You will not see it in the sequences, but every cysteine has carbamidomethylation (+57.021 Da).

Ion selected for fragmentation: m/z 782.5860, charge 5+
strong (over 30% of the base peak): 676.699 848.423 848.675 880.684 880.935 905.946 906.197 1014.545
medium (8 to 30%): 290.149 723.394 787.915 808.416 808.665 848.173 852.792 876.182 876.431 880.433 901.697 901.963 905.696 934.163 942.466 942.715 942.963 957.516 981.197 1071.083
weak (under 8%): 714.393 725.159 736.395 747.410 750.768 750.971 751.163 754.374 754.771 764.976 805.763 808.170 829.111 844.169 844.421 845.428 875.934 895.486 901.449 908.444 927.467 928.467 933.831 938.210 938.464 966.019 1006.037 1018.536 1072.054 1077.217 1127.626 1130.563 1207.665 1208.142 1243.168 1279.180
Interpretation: AAFTECCQAADKAACLLPKLDELRDEGKASSAKQR
Chance of being right: 0.99
Competing matches: none in contention
PTMs: only the fixed ones
Elemental formula: C162H270N50O56S3
Monoisotopic mass: 3907.8979 Da
Share of listed intensity explained: 35%
Bond coverage: 18 of 34
Organism: Homo sapiens
Interpreted peaks: 290.15: b(3); 676.70: y(18)^3; 714.39: y(19)^3; 723.39: y(13)^2; 747.41: y(7); 787.92: y(14)^2; 829.11: y(22)^3; 845.43: y(15)^2; 852.79: y(23)^3; 895.49: y(24)^3; 901.96: y(16)^2; 933.83: y(25)^3; 934.16: y(25)^3 isotope; 957.52: y(26)^3; 966.02: y(17)^2; 981.20: y(27)^3; 1006.04: y(18)-NH3^2; 1014.55: y(18)^2; 1071.08: y(19)^2; 1077.22: y(29)^3; 1127.63: y(20)^2; 1130.56: y(30)^3; 1243.17: y(22)^2

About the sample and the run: Derived from Homo sapiens. Sample conditions: strain: primary adipose-derived stem cells; medium: StemPro E8 serum- and albumin-free medium; time: 24 h preconditioning; method: nanoUPLC C18 reversed phase, Q Exactive Plus, positive mode, label-free. The digestion used trypsin. Fragmentation mode: HCD.